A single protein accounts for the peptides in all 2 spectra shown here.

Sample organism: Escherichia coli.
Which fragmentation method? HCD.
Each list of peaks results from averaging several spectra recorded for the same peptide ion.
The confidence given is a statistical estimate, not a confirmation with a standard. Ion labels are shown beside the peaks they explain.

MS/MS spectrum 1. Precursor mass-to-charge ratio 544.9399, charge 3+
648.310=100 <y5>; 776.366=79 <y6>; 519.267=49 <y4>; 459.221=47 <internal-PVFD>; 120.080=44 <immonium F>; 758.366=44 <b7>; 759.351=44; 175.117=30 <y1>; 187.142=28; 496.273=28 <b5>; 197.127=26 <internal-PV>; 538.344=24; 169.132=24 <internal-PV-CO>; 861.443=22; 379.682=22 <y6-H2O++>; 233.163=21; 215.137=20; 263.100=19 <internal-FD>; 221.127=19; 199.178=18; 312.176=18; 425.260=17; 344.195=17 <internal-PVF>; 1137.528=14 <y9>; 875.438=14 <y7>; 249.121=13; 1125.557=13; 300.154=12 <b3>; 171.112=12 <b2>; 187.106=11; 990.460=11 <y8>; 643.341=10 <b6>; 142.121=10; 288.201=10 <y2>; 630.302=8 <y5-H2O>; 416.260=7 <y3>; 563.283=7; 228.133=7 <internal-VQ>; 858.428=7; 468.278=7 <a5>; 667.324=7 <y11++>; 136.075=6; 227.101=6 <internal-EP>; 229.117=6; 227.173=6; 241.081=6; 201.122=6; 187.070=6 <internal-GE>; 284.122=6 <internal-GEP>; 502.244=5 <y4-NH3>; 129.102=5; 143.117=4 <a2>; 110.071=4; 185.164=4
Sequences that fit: {"LGEPVFDVQECQIR": 0.99}

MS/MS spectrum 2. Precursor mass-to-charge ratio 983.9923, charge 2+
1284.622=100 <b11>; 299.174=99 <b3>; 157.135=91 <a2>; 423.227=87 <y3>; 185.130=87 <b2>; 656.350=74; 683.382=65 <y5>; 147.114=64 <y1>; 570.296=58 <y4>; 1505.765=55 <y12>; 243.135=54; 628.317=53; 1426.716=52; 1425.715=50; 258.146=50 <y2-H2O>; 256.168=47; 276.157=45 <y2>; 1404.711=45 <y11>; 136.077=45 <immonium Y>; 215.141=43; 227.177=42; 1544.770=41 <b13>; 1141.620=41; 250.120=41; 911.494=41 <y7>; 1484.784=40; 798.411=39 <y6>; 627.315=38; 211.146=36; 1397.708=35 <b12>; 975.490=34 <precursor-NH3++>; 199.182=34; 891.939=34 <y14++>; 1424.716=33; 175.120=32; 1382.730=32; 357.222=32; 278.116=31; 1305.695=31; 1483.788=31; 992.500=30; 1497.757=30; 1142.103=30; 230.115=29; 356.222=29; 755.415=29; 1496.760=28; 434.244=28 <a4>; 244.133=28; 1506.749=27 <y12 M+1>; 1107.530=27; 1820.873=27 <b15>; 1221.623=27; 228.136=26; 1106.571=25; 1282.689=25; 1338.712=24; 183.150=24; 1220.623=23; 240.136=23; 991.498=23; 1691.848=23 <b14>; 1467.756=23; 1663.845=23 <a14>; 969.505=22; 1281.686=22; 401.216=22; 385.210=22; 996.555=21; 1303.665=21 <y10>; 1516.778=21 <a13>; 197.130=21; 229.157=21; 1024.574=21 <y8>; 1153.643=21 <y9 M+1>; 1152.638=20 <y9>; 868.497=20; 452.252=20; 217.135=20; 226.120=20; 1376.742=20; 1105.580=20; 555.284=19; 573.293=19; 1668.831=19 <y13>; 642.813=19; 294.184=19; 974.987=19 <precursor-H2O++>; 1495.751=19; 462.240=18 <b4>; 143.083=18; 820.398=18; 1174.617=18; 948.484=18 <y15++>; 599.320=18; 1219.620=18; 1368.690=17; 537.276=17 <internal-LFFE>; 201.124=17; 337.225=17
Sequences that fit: {"ALNYTTEQILDLFFEK with a sodium ion in place of a proton (+21.982 Da) (unlocalised)": 0.99}

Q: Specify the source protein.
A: DNA-directed RNA polymerase subunit beta (rpoB, P0A8V2).

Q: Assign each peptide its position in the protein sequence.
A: LGEPVFDVQECQIR (75-88), ALNYTTEQILDLFFEK (212-227).

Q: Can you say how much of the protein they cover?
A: 30 of the 1342 residues, or 2%.